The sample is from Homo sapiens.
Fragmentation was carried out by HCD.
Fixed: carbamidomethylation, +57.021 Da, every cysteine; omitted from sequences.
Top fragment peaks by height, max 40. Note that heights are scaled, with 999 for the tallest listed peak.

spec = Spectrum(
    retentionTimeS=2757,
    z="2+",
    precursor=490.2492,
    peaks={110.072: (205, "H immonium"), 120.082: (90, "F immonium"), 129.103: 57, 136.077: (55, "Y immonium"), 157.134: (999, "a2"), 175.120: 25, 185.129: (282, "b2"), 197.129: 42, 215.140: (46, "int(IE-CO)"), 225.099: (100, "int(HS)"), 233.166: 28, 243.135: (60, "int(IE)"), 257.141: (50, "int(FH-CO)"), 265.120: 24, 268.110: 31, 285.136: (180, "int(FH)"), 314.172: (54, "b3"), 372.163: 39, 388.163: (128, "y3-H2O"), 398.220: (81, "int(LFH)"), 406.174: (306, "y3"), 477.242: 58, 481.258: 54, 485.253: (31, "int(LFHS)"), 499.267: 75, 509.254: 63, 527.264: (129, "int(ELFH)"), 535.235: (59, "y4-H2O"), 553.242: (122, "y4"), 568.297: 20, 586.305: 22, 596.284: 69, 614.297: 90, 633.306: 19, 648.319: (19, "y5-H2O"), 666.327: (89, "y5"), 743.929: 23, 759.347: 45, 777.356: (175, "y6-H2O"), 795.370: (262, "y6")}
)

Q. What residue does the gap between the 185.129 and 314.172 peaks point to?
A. Subtraction gives 129.043, which matches the residue mass of glutamate (E) (129.043).

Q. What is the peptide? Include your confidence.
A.
* AIELFHSY (98%)

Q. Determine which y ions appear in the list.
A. y3, y4, y5 and y6.